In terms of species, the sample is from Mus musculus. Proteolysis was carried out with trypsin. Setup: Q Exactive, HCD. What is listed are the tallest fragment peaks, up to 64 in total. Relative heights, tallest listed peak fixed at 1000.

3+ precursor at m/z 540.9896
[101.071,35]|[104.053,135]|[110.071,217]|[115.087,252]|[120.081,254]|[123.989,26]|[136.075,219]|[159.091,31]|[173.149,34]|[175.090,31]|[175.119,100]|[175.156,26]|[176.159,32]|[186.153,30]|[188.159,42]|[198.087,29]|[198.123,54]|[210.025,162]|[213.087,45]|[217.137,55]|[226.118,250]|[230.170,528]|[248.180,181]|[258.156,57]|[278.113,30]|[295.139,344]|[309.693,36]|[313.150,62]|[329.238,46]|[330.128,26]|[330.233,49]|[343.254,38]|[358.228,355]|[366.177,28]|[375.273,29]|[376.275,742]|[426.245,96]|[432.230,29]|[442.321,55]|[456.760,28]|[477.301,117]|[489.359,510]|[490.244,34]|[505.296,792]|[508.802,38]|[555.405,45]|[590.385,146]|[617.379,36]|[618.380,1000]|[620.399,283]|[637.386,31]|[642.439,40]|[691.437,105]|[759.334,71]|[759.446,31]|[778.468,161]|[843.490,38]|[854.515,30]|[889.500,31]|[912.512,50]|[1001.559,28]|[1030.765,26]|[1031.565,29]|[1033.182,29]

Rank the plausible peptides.
[TMT6plex]-QFLPQSAMLK[TMT6plex] (prob. 99%)

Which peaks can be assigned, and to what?
b3: 618.380
b2: 505.296
y1: 376.275
cleaved tag: 230.170
y2: 489.359
b1: 358.228
int PQS-H2O: 295.139
y3: 620.399
Imm-F: 120.081
int PQ: 226.118
y5: 778.468
a3: 590.385
Imm-M: 104.053
a2: 477.301
y4: 691.437
int PQS: 313.150
int PQ-CO: 198.123
b6-H2O: 912.512
a1: 330.233
b5: 843.490
Imm-Q: 101.071
y6-NH3: 889.500
b7: 1001.559

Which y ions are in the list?
y1, y2, y3, y4 and y5.